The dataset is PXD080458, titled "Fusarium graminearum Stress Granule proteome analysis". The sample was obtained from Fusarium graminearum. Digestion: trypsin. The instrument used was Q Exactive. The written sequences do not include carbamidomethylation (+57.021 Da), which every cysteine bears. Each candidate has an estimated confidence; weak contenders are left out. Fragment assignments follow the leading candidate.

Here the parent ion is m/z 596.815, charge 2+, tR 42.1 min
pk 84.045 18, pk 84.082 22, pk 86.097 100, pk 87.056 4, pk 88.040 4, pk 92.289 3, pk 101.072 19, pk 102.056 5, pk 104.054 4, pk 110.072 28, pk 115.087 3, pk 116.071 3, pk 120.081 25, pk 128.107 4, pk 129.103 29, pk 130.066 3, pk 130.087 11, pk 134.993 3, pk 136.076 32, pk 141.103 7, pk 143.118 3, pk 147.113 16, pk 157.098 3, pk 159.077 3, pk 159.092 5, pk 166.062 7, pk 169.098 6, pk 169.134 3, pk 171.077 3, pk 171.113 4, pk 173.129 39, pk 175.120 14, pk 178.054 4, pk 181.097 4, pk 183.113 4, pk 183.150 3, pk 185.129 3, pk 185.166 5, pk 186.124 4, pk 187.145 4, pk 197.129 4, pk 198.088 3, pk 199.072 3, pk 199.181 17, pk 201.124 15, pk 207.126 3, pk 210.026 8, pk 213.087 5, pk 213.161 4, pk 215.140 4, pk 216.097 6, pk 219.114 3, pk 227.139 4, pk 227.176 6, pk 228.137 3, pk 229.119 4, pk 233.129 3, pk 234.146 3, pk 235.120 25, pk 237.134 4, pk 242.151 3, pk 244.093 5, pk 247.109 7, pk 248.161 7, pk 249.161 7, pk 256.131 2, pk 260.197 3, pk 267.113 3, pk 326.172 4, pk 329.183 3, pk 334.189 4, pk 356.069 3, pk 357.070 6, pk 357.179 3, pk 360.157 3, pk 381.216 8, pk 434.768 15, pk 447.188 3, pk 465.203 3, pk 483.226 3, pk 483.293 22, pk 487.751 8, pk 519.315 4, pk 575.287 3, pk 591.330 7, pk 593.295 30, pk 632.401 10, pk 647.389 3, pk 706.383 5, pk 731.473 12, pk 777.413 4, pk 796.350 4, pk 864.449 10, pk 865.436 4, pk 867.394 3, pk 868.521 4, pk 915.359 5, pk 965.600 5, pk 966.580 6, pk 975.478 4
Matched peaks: 86.10: immonium L/I | 173.13: a2 | 593.30: y5 | 129.10: y1-H2O | 120.08: immonium F | 84.08: immonium K-NH3 | 101.07: immonium Q | 84.05: immonium Q-NH3 | 147.11: y1 | 201.12: b2 | 130.09: y1-NH3 | 864.45: y8 | 487.75: y9-H2O^2+ | 381.22: y3 | 706.38: y6 | 975.48: y9-NH3 | 88.04: immonium D | 183.11: b2-H2O | 326.17: internal LPD | 777.41: y7 | 575.29: y5-H2O | 360.16: internal PDF | 234.15: y2 | 329.18: b3 | 447.19: internal PDFS
Candidate sequences:
1) SIQSALPDFSK | 0.99
Modifications: none; Chemical formula: C53H85N13O18; Calculated mass: 1191.6136 Da; Explained intensity: 47%; Bonds covered: 8 of 10; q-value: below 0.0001; From protein: Ubiquitin-like protease family profile domain-containing protein (FUG_LOCUS89284, A0A4E9DTP9); Organism: Gibberella zeae; Neutral mass: 1191.615 Da; Order taken from the database: S1-I2, P7-D8